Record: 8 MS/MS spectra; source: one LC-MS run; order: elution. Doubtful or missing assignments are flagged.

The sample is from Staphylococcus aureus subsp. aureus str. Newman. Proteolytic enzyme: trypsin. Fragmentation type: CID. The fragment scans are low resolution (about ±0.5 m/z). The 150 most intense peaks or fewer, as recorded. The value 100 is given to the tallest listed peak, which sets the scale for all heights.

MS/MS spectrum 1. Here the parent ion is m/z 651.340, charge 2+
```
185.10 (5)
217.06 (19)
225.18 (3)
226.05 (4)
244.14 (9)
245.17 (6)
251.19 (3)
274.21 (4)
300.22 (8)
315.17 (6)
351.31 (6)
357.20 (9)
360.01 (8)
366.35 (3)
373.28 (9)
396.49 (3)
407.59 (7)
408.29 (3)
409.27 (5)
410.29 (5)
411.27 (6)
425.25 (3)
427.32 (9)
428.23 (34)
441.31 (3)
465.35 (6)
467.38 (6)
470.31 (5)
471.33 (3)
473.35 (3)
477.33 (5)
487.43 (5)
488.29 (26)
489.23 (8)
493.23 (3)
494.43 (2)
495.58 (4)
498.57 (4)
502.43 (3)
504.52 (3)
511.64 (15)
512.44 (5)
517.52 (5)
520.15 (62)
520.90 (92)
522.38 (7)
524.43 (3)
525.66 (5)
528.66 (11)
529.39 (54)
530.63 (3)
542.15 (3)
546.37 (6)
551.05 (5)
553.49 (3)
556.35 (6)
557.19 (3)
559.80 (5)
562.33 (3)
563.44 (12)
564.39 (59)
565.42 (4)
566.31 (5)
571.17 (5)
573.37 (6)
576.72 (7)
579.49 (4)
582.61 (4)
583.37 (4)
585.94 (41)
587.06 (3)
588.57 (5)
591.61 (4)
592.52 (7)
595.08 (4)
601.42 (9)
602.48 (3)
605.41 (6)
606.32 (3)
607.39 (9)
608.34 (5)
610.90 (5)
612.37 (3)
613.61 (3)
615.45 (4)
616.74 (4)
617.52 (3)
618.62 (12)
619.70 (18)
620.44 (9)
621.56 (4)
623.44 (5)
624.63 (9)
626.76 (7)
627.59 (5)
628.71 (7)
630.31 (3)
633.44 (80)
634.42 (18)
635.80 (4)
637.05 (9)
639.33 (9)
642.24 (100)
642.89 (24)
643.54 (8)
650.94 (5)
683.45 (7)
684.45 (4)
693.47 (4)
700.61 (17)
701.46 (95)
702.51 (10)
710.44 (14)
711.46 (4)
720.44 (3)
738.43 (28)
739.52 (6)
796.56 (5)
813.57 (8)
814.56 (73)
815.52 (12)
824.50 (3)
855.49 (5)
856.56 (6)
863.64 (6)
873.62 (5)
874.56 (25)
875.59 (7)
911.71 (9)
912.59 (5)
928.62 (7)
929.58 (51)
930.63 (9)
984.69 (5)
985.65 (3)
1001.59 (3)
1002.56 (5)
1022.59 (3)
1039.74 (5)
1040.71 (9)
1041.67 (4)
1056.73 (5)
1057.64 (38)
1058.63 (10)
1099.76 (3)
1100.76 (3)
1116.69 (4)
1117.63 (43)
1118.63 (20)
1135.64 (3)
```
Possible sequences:
* MIQDLHK[Label:13C(6)15N(2)]QDR[Label:13C(6)15N(4)]: very strong
Calculated mass: 1300.6677 Da; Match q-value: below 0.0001; Protein match: Ribosome-binding factor A (rbfA, A6QGG9); Location: 107-116
Peak assignments:
mz,ion
185.10,y1
217.06,a2
300.22,y2
373.28,b3
411.27,y3-NH3
428.23,y3
470.31,b4-H2O
488.29,b4
489.23,b4 13C
529.39,y8(2+)
546.37,y4-H2O
564.39,y4
565.42,y4 13C
583.37,b5-H2O
585.94,y9(2+)
601.42,b5
602.48,b5 13C
642.24,prec-H2O(2+)
683.45,y5-H2O
701.46,y5
702.51,y5 13C
710.44,a6
720.44,b6-H2O
738.43,b6
739.52,b6 13C
796.56,y6-H2O
814.56,y6
815.52,y6 13C
856.56,b7-H2O
874.56,b7
875.59,b7 13C
929.58,y7
930.63,y7 13C
984.69,b8-H2O
1002.56,b8
1057.64,y8
1058.63,y8 13C
1117.63,b9
1118.63,b9 13C

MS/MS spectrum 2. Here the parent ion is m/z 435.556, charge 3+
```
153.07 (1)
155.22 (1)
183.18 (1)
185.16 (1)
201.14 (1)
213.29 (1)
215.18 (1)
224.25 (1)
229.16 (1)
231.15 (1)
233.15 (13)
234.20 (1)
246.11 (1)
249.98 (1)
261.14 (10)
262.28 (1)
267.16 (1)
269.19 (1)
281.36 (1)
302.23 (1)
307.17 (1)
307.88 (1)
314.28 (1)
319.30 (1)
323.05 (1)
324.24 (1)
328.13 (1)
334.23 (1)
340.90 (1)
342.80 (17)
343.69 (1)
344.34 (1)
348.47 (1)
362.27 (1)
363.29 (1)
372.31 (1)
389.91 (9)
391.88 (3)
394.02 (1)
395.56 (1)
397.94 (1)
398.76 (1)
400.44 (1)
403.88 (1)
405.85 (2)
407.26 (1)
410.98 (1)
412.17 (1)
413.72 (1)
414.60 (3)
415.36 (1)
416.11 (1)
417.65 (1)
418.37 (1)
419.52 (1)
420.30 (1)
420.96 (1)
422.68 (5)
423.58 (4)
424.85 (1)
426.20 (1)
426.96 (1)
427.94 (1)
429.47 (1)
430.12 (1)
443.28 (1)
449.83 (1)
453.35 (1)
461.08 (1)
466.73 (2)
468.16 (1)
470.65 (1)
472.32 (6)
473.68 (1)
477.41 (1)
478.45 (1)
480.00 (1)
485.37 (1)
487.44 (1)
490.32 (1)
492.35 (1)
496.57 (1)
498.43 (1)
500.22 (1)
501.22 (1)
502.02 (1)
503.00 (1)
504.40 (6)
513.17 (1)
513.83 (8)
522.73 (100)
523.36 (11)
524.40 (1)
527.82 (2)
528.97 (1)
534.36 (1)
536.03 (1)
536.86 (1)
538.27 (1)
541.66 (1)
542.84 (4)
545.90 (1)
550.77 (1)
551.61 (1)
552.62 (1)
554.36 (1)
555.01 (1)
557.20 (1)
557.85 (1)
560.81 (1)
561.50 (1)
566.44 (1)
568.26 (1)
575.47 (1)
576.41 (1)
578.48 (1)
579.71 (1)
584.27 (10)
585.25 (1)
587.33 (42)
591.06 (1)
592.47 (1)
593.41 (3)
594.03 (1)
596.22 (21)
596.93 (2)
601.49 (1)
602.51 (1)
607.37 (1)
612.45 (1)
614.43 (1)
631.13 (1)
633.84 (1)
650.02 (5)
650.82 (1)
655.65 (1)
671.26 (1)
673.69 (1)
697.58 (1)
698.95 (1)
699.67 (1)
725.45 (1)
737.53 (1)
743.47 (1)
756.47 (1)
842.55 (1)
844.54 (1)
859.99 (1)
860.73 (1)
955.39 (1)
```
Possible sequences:
* LFTVTEHYER[Label:13C(6)15N(4)]: very strong
Calculated mass: 1303.6436 Da; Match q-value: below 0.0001; Protein match: D-alanine aminotransferase (dat, P63511); Location: 42-51
Peak assignments:
mz,ion
233.15,a2
261.14,b2
422.68,y6(2+)
472.32,y7(2+)
513.83,y8-H2O(2+)
522.73,y8(2+)
587.33,y9-H2O(2+)
596.22,y9(2+) or y4-H2O

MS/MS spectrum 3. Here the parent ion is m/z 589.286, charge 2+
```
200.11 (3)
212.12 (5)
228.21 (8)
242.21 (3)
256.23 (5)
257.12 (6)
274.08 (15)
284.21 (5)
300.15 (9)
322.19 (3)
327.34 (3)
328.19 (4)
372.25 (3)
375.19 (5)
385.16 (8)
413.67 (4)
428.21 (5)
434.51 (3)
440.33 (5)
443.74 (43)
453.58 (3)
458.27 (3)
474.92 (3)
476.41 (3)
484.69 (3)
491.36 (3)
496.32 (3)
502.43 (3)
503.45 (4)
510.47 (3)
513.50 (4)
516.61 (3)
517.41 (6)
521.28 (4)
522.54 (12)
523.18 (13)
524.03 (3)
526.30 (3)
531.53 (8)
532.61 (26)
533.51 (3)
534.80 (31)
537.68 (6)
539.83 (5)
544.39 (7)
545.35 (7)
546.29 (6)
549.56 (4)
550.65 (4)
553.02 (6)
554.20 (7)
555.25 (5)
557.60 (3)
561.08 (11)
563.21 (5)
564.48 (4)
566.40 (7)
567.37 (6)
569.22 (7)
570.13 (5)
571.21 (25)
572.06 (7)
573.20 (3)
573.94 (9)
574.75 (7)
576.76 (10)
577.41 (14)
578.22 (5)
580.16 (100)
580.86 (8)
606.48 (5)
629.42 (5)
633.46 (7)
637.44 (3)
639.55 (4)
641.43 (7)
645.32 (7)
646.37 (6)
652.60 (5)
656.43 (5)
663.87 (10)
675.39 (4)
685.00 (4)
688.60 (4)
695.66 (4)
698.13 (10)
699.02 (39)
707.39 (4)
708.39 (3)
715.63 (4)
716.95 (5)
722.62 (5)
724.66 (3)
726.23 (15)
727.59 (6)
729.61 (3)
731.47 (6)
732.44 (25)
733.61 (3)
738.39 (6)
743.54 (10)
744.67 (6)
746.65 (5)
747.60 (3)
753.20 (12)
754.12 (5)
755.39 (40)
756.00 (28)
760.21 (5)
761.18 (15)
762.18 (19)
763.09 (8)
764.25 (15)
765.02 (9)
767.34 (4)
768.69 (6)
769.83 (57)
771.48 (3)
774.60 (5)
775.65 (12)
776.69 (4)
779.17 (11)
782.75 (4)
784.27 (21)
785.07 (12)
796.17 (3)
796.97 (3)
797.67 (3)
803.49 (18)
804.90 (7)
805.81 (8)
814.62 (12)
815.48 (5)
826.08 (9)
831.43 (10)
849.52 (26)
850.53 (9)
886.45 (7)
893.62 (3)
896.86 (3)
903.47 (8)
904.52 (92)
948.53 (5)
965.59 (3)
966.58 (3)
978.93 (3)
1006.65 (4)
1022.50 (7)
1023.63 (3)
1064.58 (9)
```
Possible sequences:
* IC[Carbamidomethyl]TAYELDGK[Label:13C(6)15N(2)]: very strong
Calculated mass: 1176.5576 Da; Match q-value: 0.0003; Protein match: Adenylosuccinate synthetase (purA, P65884); Location: 342-351
Peak assignments:
mz,ion
212.12,y2
256.23,b2-H2O
274.08,b2
327.34,y3
375.19,b3
428.21,b4-H2O
440.33,y4
443.74,y8-H2O(2+)
580.16,prec-H2O(2+)
732.44,y6
733.61,y6 13C
738.39,b6
803.49,y7
904.52,y8
1064.58,y9

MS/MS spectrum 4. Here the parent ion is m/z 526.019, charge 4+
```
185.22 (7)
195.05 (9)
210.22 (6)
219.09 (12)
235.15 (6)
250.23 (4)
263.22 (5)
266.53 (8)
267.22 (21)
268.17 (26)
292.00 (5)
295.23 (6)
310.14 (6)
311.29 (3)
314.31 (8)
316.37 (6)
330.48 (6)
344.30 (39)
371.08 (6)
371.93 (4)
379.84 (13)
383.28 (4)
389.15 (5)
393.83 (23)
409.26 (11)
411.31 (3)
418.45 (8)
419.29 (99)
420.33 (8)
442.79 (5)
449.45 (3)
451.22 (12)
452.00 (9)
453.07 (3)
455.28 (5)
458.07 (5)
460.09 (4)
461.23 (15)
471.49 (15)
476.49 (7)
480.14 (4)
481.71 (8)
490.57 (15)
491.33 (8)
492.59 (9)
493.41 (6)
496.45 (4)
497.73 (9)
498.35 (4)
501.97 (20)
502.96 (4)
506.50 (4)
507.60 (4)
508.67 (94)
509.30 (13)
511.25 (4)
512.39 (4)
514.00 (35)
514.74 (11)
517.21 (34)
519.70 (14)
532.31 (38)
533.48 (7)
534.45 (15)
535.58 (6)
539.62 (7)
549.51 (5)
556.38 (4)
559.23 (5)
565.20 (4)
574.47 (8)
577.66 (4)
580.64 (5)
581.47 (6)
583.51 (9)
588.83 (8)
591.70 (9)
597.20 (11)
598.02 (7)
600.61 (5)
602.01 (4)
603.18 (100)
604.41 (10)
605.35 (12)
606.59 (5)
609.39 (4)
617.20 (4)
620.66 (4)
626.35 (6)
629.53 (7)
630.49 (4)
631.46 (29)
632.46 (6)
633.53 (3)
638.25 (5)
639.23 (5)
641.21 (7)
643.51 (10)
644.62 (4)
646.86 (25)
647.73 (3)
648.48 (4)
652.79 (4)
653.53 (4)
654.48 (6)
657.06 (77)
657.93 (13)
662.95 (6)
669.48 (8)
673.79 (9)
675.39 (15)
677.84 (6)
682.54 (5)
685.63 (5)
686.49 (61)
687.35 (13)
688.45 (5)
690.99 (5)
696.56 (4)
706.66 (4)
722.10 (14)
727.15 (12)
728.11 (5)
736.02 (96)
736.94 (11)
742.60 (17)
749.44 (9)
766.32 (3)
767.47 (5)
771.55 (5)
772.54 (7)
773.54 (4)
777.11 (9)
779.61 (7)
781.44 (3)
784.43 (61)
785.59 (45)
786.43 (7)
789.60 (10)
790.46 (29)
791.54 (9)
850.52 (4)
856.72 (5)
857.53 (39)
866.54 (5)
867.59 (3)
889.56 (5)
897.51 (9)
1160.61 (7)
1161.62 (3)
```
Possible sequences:
* YMNDEK[Label:13C(6)15N(2)]IEEPNVVLPHR[Label:13C(6)15N(4)]: very strong
Calculated mass: 2100.0429 Da; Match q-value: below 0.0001; Protein match: Catabolite control protein A (ccpA, P67655); Location: 305-321
Peak assignments:
mz,ion
185.22,y1
295.23,b2
409.26,b3
419.29,y3
420.33,y3 13C
471.49,y8(2+)
532.31,y4
533.48,y4 13C
603.18,y15(3+)
631.46,y5
632.46,y5 13C
646.86,y16(3+)
657.06,y11(2+)
686.49,b11(2+)
736.02,b12(2+)
789.60,y13(2+)
1160.61,b9
1161.62,b9 13C

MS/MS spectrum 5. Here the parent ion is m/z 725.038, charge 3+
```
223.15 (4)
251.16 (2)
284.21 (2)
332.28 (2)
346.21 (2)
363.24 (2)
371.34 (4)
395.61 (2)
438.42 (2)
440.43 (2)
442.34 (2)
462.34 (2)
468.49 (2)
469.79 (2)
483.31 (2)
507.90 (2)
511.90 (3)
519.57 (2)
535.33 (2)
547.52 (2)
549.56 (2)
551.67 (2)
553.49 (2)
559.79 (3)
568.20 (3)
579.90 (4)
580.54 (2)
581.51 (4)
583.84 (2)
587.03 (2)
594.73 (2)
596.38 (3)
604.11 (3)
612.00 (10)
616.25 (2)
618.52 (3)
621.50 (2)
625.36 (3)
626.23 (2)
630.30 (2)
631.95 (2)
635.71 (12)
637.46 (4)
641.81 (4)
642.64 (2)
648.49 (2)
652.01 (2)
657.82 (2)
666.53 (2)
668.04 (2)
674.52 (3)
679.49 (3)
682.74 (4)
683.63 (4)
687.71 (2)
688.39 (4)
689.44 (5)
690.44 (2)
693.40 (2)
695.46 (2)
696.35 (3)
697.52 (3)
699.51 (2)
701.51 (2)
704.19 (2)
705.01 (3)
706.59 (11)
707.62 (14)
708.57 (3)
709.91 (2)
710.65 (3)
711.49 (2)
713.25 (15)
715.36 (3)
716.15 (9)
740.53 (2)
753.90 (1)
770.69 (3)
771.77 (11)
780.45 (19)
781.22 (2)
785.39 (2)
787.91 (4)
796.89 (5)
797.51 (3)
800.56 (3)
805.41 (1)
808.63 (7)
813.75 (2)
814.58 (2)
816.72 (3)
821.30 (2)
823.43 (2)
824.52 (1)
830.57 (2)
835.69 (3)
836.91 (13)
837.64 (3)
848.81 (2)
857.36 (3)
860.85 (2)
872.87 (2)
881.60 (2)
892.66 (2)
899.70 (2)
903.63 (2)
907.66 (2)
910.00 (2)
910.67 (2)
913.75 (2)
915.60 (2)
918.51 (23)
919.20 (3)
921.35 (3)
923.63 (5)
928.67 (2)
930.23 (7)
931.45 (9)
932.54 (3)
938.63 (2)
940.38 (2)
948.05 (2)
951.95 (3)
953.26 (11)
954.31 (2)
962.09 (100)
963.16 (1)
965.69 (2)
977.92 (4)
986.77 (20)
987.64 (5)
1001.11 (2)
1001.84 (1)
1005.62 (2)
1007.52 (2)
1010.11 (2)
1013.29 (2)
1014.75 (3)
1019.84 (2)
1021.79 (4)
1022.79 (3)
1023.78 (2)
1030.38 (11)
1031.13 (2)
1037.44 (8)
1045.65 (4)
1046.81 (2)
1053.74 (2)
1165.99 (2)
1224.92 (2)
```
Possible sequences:
* SYSYLQEK[Label:13C(6)15N(2)]LDNNEIIEAK[Label:13C(6)15N(2)]: very strong
Calculated mass: 2172.0921 Da; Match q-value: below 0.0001; Protein match: Small ribosomal subunit protein bS1 (rpsA, Q99U14); Location: 97-114
Peak assignments:
mz,ion
223.15,a2
581.51,y5
707.62,y12-H2O(2+)
716.15,y12(2+)
771.77,y13-H2O(2+) or y13-NH3(2+)
780.45,y13(2+)
836.91,y14(2+)
918.51,y15(2+)
953.26,y16-H2O(2+)
962.09,y16(2+)
1007.52,b8

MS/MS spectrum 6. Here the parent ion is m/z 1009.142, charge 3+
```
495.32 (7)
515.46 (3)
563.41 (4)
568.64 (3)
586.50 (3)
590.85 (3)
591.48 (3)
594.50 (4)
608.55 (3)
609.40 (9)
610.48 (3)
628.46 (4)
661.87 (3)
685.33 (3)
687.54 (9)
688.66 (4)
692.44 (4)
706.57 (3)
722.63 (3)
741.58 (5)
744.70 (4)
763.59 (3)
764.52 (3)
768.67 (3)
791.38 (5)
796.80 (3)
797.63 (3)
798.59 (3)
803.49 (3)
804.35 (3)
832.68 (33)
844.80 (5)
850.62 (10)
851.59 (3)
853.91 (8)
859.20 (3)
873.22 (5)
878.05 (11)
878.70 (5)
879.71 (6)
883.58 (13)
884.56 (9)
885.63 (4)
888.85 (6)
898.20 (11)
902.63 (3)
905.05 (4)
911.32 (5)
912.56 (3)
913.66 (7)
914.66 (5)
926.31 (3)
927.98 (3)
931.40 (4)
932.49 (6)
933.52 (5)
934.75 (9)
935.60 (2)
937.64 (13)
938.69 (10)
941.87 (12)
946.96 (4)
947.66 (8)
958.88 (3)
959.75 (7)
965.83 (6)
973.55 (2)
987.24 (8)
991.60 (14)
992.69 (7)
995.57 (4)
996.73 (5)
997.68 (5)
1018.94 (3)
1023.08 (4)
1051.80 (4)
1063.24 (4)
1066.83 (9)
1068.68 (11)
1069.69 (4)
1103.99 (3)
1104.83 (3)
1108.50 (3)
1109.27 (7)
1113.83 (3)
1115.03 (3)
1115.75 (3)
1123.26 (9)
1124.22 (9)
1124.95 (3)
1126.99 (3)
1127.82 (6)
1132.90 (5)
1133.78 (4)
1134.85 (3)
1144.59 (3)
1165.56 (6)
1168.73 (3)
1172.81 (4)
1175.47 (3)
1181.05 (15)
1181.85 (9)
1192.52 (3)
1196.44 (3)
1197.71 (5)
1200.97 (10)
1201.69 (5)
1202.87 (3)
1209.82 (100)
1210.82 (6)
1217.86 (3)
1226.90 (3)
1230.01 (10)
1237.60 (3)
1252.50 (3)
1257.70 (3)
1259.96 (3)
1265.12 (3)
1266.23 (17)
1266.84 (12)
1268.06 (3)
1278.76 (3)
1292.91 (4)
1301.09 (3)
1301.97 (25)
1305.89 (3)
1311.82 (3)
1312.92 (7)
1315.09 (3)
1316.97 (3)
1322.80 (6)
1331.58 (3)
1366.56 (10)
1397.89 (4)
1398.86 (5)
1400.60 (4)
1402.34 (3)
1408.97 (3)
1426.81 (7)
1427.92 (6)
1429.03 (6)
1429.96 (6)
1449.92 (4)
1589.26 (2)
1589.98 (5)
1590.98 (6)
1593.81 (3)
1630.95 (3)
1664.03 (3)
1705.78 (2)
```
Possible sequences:
* FFEALGDNSYSMPEDGYNGK[Label:13C(6)15N(2)]DIIEIGK[Label:13C(6)15N(2)]: very strong
Calculated mass: 3024.4034 Da; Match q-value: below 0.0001; Protein match: Arginine--tRNA ligase (argS, A6QER9); Location: 185-211
Peak assignments:
mz,ion
495.32,b4
832.68,y15(2+)
898.20,y16(2+)
941.87,y17(2+)
1066.83,y19(2+)
1144.59,b10
1181.05,y21(2+)
1200.97,y22-H2O(2+) or y22-NH3(2+)
1209.82,y22(2+)
1230.01,b22(2+)
1266.23,y23(2+)
1301.97,y24(2+)
1322.80,y12
1366.56,y25(2+)

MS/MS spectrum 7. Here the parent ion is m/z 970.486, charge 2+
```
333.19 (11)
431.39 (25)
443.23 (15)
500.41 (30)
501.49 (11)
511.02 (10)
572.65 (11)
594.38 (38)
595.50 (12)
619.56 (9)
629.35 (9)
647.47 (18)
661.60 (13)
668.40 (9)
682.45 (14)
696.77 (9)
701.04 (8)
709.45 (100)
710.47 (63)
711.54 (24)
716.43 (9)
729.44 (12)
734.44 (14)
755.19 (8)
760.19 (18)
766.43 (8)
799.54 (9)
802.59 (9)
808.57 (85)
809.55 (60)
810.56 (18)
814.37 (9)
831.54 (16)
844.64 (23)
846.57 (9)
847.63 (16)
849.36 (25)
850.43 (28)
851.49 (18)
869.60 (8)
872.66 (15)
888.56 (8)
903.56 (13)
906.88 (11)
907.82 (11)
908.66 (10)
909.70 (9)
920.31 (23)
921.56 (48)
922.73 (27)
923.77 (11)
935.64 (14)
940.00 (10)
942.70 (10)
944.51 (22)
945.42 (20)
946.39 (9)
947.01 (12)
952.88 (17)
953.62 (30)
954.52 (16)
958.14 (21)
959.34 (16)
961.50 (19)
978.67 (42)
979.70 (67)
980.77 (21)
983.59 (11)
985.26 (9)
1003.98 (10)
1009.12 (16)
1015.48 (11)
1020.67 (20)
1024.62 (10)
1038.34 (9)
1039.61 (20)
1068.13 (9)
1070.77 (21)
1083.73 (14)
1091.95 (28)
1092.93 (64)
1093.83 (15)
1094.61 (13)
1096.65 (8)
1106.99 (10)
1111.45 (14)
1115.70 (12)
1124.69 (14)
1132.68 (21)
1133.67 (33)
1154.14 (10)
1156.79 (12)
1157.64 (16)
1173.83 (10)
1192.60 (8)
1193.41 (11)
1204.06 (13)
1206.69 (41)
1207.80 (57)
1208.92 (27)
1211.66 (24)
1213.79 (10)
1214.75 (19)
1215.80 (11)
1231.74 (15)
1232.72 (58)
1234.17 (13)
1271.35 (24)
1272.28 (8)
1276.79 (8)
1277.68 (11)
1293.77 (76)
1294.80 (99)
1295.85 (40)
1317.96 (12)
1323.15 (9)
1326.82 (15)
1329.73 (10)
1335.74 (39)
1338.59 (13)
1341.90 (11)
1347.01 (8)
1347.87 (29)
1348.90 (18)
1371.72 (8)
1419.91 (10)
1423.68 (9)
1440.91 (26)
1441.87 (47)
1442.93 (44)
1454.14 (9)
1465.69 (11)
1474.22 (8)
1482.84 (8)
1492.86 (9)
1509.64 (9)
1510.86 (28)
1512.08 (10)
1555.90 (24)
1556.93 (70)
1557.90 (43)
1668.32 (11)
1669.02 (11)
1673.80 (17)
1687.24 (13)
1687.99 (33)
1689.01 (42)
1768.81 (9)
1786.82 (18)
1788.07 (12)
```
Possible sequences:
* GPVMDFSDLGLVDYYLK[Label:13C(6)15N(2)]: very strong
Calculated mass: 1938.9529 Da; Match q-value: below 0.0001
Peak assignments:
mz,ion
431.39,y3
500.41,b5
501.49,b5 13C
594.38,y4
595.50,y4 13C
629.35,b6-H2O
647.47,b6 or y11(2+)
709.45,y5
716.43,b7-H2O
734.44,b7
808.57,y6
849.36,b8
903.56,y7-H2O
921.56,y7
922.73,y7 13C
944.51,b9-H2O
978.67,y8
1132.68,b11
1206.69,y10
1231.74,b12
1276.79,y11-NH3
1293.77,y11
1440.91,y12
1555.90,y13

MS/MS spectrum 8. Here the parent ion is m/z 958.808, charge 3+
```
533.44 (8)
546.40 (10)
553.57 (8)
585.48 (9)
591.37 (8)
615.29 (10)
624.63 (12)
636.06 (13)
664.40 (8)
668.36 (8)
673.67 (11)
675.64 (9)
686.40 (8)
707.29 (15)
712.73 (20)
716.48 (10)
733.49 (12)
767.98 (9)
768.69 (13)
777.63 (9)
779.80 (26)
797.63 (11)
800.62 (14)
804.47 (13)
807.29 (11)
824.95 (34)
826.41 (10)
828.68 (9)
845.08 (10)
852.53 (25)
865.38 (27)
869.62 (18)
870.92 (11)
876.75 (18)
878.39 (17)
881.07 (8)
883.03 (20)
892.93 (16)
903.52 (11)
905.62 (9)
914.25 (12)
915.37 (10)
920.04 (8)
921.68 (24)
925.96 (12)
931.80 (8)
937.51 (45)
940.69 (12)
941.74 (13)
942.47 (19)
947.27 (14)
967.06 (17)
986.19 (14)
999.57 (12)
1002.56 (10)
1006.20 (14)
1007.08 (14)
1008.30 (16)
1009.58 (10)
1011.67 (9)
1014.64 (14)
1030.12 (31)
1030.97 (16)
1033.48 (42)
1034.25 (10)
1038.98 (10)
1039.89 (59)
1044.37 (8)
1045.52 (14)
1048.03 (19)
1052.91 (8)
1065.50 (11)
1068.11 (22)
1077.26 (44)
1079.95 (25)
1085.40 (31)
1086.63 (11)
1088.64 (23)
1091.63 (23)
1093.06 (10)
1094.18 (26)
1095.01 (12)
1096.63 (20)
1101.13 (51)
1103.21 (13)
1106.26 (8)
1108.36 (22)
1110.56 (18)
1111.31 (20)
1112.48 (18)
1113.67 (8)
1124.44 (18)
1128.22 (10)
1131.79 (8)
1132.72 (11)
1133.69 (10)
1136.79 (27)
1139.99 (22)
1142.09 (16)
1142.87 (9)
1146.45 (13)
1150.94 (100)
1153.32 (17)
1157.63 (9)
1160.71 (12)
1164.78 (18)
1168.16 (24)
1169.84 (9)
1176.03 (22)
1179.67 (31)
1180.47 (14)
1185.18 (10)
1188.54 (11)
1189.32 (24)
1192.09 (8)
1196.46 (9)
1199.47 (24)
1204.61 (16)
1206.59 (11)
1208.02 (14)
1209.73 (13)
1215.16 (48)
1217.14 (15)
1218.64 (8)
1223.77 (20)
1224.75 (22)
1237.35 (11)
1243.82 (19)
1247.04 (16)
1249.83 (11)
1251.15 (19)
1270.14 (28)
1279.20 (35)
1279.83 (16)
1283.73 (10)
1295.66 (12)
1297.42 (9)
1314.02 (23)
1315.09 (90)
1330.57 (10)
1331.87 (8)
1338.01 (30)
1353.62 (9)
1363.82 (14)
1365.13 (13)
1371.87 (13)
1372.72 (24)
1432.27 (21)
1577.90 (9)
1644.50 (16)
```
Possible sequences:
* STIQYISDLVDEVEK[Label:13C(6)15N(2)]LTDEIEQANN: very weak
Peak assignments:
mz,ion
921.68,b16(2+)
1033.48,y9
1085.40,y19(2+)
1094.18,b19(2+)
1146.45,y10
1150.94,b20(2+)
1215.16,b21(2+)
1218.64,b11-NH3
1279.20,b22(2+)
1315.09,b23(2+)
1371.87,b24(2+)